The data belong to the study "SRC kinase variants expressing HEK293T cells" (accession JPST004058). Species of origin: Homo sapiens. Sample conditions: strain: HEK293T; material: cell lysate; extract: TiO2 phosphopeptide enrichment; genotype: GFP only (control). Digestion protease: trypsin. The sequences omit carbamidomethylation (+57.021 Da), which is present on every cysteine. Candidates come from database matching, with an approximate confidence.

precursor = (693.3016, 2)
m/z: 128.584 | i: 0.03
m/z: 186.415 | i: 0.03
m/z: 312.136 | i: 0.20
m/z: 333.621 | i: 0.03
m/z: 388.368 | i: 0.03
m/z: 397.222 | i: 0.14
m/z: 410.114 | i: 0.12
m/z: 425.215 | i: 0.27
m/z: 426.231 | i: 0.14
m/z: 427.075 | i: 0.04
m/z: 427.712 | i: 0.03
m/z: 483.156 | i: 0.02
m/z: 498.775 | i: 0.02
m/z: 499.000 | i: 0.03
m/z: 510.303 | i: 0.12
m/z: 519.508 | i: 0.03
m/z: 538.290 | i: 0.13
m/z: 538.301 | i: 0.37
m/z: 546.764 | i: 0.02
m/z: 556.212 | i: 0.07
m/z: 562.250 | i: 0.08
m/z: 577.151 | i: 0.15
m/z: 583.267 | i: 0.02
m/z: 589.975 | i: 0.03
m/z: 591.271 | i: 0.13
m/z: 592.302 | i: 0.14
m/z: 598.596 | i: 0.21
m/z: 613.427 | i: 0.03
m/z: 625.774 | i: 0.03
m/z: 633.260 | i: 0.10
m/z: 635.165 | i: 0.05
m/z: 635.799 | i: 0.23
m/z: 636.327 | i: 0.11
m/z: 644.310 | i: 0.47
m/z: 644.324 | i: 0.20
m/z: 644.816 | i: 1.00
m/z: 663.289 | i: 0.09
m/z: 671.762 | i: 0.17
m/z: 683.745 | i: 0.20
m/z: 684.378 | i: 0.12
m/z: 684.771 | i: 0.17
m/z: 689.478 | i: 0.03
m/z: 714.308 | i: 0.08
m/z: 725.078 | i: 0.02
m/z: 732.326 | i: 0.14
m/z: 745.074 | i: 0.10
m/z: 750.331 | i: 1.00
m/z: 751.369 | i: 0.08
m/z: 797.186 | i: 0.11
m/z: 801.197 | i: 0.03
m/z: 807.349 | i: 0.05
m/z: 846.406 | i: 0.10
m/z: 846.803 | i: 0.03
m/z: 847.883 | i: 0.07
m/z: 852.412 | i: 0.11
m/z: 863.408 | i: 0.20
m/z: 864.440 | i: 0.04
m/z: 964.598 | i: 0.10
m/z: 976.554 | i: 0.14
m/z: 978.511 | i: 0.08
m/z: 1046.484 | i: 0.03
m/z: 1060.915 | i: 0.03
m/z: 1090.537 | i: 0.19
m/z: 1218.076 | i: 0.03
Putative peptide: S(+79.97)QNILSTEEER (99%)
Molecular formula: C52H89N16O26P | Calculated mass: 1384.5872 Da | Share of listed intensity explained: 37% | Bonds covered: 6 of 10 | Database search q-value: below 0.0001 | Protein match: MFS-type transporter SLC18B1 (SLC18B1, Q6NT16) | Position in protein: 438-448
Labelled peaks:
y6: 750.331
p-H3PO4²⁺: 644.310
b5-H3PO4: 538.301
b4-H3PO4: 425.215
y7: 863.408
b3-H3PO4: 312.136
y9: 1090.537
y6-H2O: 732.326
b3: 410.114
y5: 663.289
y4: 562.250